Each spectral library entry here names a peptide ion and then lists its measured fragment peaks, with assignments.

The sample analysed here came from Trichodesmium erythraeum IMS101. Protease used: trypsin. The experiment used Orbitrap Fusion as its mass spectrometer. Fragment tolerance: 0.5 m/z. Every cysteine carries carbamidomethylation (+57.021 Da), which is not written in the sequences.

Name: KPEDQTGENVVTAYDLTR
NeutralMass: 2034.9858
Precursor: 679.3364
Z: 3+
mz: [129.15,136.12,145.08,173.06,175.14,187.09,226.14,301.12,337.19,350.15,355.21,372.18,389.27,390.25,443.20,451.12,470.19,487.24,500.20,504.26,518.21,527.16,536.68,541.23,549.71,550.27,553.22,598.26,599.24,619.35,650.28,667.36,668.29,669.36,699.25,700.34,721.33,738.34,739.33,756.32,757.28,758.35,795.33,839.38,839.86,840.37,841.40,885.35,886.36,920.41,938.44,939.42,940.46,971.36,981.36,982.35,999.42,1000.37,1001.38,1037.47,1070.47,1081.46,1098.46,1099.39]
int: [5.3,4.4,3.4,3.8,6.3,4.1,4.5,3.1,3.2,2.9,4.7,3.0,18.6,4.2,5.0,3.2,6.2,3.2,6.8,12.0,3.5,4.1,3.1,3.5,11.2,7.4,4.4,7.2,3.3,2.9,3.1,29.3,10.2,3.1,7.7,3.1,3.6,38.4,16.1,9.0,9.5,3.1,4.6,100.0,3.7,43.5,5.2,18.8,7.0,4.6,45.8,24.6,3.9,3.0,3.0,8.5,47.4,16.9,3.5,3.3,6.0,3.6,25.3,14.4]
ann: [null,"Y immonium",null,null,"y1",null,"b2",null,"b3-H2O","b6++","b3","y3-NH3","y3","y3 13C","b8++",null,"b4","y4-NH3","b9++","y4",null,null,null,null,"b10++",null,null,"b5",null,null,null,"y5","y5 13C",null,"b6","b6 13C","y6-NH3","y6",null,"b7",null,null,null,"y7",null,null,null,"b8","b8 13C","y8-H2O","y8","y8 13C",null,null,"b9-H2O","b9-NH3","b9","b9 13C",null,"y9",null,"b10-NH3","b10","b10 13C"]
Estimated probability: 0.99

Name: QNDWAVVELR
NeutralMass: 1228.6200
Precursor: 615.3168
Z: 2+
mz: [129.22,130.22,136.10,147.12,158.09,159.14,175.17,181.08,187.15,197.14,200.10,225.09,226.11,228.15,271.11,288.18,340.16,341.16,357.12,371.15,382.11,385.20,386.21,417.16,419.07,428.18,465.15,481.16,482.17,498.28,499.16,500.22,514.13,516.28,517.31,527.18,569.24,570.23,597.29,598.21,598.79,599.29,606.26,606.79,607.29,629.34,630.37,686.36,687.35,691.00,711.39,713.30,714.37,718.86,728.31,779.43,825.49,872.46,873.44,987.45,988.48,1000.46,1101.47,1102.47]
int: [10.4,9.9,30.8,10.5,14.3,38.5,34.5,11.1,11.1,16.6,10.6,17.8,23.5,10.3,12.5,47.1,23.1,18.6,12.5,13.3,11.0,25.5,13.9,23.7,12.5,11.6,12.0,12.4,30.2,29.1,42.5,10.1,10.3,70.6,23.4,16.9,10.3,13.2,20.9,22.2,10.0,13.9,34.5,31.2,10.2,38.0,20.7,100.0,42.1,12.5,10.1,14.2,11.9,14.6,15.5,17.4,27.1,49.0,26.4,31.2,15.9,15.7,16.3,9.6]
ann: [null,null,null,null,"y1-NH3","W immonium","y1",null,null,null,null,"b2-H2O","b2-NH3",null,"y2-NH3","y2","b3-H2O",null,null,null,null,null,null,"y3",null,null,null,null,null,"y4-H2O",null,null,null,"y4","y4 13C","b4-NH3",null,null,"y5-H2O or b5-H2O","b5-NH3",null,null,"parent-H2O++",null,null,null,null,"y6","y6 13C",null,null,null,null,null,null,null,null,"y7","y7 13C","y8","y8 13C",null,"y9","y9 13C"]
Estimated probability: 0.99

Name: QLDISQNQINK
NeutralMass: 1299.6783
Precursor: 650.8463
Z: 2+
mz: [129.00,197.07,201.15,214.17,226.14,242.15,243.21,258.32,261.16,282.11,297.12,339.14,340.03,346.21,353.06,357.12,392.08,408.49,413.18,426.03,439.55,440.65,441.19,444.09,447.41,452.27,454.31,458.18,459.13,465.06,467.20,485.24,487.76,512.43,519.17,525.06,532.06,545.24,564.30,571.28,577.94,581.77,600.32,633.32,641.83,658.97,686.43,753.25,757.14,783.36,799.30,801.37,814.38,831.39,832.35,834.27,852.24,856.38,911.43,927.41,944.38,989.41,1059.35,1144.55]
int: [86.0,52.4,52.8,55.6,36.4,36.6,42.0,41.8,65.2,43.8,35.3,75.3,34.6,44.4,34.8,39.8,45.6,47.0,37.0,43.5,42.7,54.0,42.1,51.0,33.8,41.2,42.9,63.8,65.1,36.7,35.7,45.8,35.4,50.8,45.8,34.9,35.7,38.0,54.6,70.1,33.9,47.9,34.4,52.7,68.8,67.8,37.8,35.7,38.3,44.1,81.7,40.6,49.0,81.7,56.0,40.1,52.6,100.0,45.4,48.2,36.8,34.3,49.5,58.8]
ann: [null,null,null,"a2",null,"b2",null,null,"y2",null,null,"b3-H2O",null,null,null,"b3",null,null,null,null,null,null,null,null,null,null,null,null,null,null,null,null,null,null,null,null,null,null,null,null,null,null,null,null,"parent-H2O++",null,null,null,null,null,"b7",null,null,"y7","y7 13C",null,null,null,null,"b8","y8",null,null,null]
Estimated probability: 0.98